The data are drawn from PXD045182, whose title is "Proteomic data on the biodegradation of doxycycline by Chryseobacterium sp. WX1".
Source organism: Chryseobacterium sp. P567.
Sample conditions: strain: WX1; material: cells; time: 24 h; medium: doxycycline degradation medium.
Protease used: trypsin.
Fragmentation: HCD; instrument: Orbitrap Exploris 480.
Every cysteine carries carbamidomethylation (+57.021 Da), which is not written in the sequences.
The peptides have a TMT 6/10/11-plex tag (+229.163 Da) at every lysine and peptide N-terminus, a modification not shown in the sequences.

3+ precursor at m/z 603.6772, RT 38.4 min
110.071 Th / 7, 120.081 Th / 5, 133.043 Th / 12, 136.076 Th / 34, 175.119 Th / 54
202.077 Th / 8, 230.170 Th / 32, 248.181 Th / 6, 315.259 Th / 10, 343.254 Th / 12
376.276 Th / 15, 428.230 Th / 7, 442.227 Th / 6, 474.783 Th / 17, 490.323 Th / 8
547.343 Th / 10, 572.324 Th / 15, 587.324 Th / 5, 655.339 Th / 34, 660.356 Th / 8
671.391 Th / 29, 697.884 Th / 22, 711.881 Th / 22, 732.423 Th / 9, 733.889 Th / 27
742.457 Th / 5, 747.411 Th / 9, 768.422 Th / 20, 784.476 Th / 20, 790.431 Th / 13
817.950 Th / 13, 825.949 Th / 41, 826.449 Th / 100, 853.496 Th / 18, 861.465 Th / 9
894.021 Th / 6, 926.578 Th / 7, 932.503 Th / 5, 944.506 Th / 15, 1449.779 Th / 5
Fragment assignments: no assignments
Suggested sequence: unassigned